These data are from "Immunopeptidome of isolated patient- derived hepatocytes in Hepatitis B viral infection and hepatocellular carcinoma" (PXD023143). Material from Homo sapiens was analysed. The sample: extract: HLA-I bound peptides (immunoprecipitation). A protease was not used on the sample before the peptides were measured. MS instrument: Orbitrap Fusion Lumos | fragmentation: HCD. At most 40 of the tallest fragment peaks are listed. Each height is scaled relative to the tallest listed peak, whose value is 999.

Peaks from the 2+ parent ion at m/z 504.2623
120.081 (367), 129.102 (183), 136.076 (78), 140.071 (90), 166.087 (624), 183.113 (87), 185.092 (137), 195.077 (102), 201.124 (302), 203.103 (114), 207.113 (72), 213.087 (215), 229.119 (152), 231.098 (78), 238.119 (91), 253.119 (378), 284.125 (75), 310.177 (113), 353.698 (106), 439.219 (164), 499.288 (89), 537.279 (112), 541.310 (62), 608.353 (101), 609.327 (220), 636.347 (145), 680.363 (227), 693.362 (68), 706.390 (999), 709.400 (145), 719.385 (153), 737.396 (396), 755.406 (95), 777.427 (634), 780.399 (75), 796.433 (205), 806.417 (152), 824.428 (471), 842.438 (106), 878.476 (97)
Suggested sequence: ETAPRVTSF 99%
Chemical formula: C44H70N12O15 | Calculated monoisotopic mass: 1006.5084 Da | Precursor mass error: +1.7 ppm | Matched intensity: 68% | Backbone bonds with an ion: 5 of 8 | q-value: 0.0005 | Protein's organism: Homo sapiens | Neutral mass: 1006.510 Da
Assigned peaks: {"706.390": "y6", "777.427": "y7", "166.087": "y1", "824.428": "b8-18", "737.396": "b7-18", "253.119": "y2", "120.081": "imm. F", "201.124": "VT internal", "213.087": "b2-18", "636.347": "b6-18", "203.103": "a2", "537.279": "b5-18", "842.438": "b8", "353.698": "y6(2+)", "878.476": "y8", "755.406": "b7", "183.113": "VT-18 internal", "231.098": "b2", "284.125": "b3-18", "541.310": "PRVTS internal"}